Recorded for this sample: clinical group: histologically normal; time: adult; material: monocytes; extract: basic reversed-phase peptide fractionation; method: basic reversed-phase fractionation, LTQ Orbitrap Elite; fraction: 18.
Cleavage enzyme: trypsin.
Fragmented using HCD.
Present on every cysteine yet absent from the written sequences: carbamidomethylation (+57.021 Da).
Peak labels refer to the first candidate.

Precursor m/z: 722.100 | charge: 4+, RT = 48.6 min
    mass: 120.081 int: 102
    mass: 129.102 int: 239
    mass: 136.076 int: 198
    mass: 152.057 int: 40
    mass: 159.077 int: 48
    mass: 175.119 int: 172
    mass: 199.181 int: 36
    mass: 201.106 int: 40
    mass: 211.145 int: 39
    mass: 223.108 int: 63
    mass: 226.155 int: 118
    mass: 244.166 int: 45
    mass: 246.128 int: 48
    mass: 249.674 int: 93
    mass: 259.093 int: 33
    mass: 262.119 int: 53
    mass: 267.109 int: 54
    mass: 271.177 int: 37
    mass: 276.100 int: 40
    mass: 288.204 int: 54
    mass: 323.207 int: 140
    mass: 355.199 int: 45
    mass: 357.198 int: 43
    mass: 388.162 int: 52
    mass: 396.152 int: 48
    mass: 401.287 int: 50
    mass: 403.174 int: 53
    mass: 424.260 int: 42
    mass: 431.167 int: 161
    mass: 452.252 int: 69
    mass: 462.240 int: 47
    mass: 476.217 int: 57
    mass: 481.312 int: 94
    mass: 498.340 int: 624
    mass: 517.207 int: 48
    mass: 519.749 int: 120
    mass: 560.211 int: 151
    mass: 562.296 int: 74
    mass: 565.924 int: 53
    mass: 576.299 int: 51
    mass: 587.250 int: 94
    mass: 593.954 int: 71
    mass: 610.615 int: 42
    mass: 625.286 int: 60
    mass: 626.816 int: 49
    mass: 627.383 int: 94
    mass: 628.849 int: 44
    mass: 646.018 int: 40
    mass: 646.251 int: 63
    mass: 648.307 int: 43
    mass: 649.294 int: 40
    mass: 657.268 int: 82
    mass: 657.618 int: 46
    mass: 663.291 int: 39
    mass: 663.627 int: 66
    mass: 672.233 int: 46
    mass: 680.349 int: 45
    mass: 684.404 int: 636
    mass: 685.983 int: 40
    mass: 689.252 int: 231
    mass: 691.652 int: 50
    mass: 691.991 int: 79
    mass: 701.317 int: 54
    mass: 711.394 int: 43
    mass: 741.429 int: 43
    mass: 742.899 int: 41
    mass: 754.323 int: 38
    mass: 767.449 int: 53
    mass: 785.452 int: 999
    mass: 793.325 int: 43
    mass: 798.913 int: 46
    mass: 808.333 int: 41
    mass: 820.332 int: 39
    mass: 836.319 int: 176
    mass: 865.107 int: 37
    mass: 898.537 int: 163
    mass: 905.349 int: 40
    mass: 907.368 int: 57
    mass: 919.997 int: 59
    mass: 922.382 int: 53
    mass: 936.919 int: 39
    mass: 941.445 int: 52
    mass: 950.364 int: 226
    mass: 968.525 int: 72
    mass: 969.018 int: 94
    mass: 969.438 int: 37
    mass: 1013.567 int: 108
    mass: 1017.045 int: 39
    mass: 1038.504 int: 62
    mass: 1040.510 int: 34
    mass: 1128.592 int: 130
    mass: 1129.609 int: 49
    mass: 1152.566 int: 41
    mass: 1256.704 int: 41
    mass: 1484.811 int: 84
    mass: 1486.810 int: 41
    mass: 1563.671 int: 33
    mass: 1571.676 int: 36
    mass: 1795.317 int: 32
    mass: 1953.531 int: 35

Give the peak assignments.
175.119 = y1, 288.204 = y2, 401.287 = y3, 498.340 = y4, 249.674 = y4^2, 627.383 = y5, 684.404 = y6, 785.452 = y7, 898.537 = y8, 1013.567 = y9, 1128.592 = y10, 628.849 = y11^2, 742.899 = y13^2, 919.997 = y16^2, 968.525 = y17^2, 646.018 = y17^3, 431.167 = b3, 560.211 = b4, 689.252 = b5, 836.319 = b6, 950.364 = b7, 701.317 = b11^2, 936.919 = b15^2, 663.291 = b16^3, 271.177 = y2-NH3, 481.312 = y4-NH3, 767.449 = y7-H2O, 276.100 = b2-H2O, 403.174 = a3, 159.077 = int(TG), 211.145 = int(PL), 226.155 = int(PK), 259.093 = int(EE), 262.119 = int(FN), 267.109 = int(HE), 323.207 = int(PPK), 355.199 = int(PKE), 357.198 = int(PMK), 396.152 = int(HEE), 452.252 = int(PPKE), 587.250 = int(PMKDD), 680.349 = int(PPKEPM), 120.081 = imm. F, 136.076 = imm. Y, 663.627 = b16^3 M+1

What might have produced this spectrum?
[Carbamyl]-SYHEEFNPPKEPMKDDITGEPLIR
Confidence: high

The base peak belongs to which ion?
The ion observed at m/z 785.452 is y7. It represents the last 7 residues (TGEPLIR), charge 1+.

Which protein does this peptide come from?
Adenylate kinase 2, mitochondrial (AK2, P54819), residues 151 to 174.

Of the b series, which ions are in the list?
b3, b4, b5, b6, b7, b11, b15 and b16.